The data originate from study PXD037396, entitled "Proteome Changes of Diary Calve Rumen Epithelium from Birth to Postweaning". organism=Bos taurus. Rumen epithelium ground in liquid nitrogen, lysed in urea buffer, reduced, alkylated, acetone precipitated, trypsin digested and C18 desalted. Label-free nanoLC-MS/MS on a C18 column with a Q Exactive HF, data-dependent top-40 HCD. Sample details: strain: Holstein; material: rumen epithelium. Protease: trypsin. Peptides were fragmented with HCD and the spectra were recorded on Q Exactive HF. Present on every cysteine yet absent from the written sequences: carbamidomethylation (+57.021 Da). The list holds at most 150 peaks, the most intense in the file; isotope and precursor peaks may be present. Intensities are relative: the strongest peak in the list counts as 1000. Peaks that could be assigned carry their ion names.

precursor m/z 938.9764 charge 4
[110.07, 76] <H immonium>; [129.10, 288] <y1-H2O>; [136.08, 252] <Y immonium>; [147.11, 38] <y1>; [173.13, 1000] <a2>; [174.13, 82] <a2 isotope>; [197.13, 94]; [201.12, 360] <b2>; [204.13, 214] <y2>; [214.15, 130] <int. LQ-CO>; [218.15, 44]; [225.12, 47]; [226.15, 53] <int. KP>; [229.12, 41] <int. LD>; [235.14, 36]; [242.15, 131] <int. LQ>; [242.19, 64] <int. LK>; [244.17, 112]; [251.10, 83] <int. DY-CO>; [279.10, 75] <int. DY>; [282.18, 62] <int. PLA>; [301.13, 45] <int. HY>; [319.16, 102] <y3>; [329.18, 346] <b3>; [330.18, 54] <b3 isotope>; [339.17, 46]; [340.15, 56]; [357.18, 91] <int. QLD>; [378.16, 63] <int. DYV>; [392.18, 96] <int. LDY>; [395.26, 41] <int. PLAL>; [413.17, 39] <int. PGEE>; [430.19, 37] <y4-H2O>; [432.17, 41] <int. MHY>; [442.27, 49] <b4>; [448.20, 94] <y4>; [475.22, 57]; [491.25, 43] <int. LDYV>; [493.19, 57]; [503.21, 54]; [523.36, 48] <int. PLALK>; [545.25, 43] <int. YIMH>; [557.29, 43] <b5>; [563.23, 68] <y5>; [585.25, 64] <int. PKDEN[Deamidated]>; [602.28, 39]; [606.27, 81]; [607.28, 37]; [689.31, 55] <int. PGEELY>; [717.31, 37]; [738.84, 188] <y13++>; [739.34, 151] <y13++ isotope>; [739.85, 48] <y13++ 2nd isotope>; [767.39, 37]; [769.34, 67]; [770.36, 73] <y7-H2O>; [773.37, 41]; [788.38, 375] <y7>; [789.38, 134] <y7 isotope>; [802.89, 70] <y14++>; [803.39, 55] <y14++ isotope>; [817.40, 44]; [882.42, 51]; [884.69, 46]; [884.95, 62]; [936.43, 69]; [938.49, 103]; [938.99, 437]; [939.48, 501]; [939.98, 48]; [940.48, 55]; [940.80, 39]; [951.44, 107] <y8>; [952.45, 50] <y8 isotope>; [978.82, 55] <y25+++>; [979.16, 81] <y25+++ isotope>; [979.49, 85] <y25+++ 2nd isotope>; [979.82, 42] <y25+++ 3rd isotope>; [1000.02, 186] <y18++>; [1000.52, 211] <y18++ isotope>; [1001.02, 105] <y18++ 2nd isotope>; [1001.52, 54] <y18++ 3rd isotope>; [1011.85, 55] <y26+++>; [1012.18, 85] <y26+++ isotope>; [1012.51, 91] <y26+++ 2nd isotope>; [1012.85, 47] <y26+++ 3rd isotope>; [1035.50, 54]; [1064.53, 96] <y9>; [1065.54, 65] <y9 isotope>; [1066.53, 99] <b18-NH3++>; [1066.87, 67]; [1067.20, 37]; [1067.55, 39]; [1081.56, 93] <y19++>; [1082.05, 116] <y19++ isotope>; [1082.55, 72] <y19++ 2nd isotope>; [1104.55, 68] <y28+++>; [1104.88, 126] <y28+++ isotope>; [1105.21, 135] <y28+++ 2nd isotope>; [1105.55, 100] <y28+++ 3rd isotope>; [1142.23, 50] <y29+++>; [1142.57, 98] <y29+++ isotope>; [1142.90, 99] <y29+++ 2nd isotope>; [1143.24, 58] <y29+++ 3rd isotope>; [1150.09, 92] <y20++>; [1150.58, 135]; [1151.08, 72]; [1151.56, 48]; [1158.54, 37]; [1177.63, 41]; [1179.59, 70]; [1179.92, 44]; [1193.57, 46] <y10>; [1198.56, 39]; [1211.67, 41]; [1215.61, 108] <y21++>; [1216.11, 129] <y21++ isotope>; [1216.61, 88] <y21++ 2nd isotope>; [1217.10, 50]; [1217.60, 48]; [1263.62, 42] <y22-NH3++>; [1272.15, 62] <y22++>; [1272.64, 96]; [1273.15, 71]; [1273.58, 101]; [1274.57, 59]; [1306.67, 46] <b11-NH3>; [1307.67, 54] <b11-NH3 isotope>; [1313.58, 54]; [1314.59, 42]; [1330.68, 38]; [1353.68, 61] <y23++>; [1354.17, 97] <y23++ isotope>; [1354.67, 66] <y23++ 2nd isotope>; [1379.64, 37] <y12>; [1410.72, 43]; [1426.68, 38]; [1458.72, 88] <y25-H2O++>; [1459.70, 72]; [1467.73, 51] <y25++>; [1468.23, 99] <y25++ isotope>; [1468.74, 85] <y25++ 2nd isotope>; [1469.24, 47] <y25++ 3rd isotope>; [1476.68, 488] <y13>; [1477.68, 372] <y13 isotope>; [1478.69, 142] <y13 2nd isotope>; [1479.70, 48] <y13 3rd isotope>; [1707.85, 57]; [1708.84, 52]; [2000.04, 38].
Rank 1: SLQLDYVDLYIMHYPLALKPGEELYPKDEN[Deamidated]GK
Assignment confidence: confident, 99%
Chemical formula: C173H262N38O53S; Mass error: +1.9 ppm; Share of listed intensity explained: 72%; Residues whose order the peaks leave open: S1-L2, D8-L9, P15-L18, G21-E22, P26-K27